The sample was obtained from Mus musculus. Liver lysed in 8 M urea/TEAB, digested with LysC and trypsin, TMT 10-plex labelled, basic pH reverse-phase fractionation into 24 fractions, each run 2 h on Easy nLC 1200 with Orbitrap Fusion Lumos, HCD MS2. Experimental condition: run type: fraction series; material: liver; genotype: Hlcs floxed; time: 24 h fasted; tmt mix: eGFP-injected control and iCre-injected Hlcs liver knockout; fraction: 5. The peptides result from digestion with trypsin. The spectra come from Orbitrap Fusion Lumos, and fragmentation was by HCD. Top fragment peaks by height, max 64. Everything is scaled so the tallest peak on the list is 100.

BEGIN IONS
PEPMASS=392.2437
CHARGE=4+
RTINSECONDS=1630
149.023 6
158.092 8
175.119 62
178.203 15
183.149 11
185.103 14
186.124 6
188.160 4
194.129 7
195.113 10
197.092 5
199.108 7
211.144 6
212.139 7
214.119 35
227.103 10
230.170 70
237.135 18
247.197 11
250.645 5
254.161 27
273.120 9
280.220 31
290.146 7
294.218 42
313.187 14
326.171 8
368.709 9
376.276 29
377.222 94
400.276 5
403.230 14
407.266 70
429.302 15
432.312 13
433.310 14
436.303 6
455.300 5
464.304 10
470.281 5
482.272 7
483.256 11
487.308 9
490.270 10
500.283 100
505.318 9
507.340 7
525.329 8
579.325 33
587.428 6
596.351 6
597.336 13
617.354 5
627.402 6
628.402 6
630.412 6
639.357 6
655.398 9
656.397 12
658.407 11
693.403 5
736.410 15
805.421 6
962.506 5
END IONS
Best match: [TMT6plex]-K[TMT6plex]PEPRPLDR
Conf.: confident
Mods: a TMT 6/10/11-plex tag on the N-terminus and a TMT 6/10/11-plex tag on K1
Error: +0.1 ppm
Share of listed intensity explained: 62%
Backbone bonds with an ion: 6 of 8
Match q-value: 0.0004
Protein's organism: Mus musculus
Observed mass: 1564.946 Da
Residues whose order the peaks leave open: P2-E3, P4-R5
Peak labels: 500.283 [y4]; 377.222 [y6++]; 230.170 [cleaved tag]; 407.266 [b3++]; 175.119 [y1]; 294.218 [b1++]; 579.325 [internal PRPLD]; 254.161 [internal PR]; 736.410 [y6-NH3]; 403.230 [y3]; 483.256 [y4-NH3]; 183.149 [internal PL-CO]; 490.270 [y8++]; 227.103 [internal PE]; 273.120 [y2-NH3]; 368.709 [y6-NH3++]; 158.092 [y1-NH3]; 525.329 [b5-NH3++]; 326.171 [internal PLD]; 290.146 [y2]; 482.272 [y4-H2O]; 199.108 [internal PE-CO]; 639.357 [y5-NH3]; 211.144 [internal PL]; 587.428 [b1]; 962.506 [y8-NH3]; 250.645 [y4++]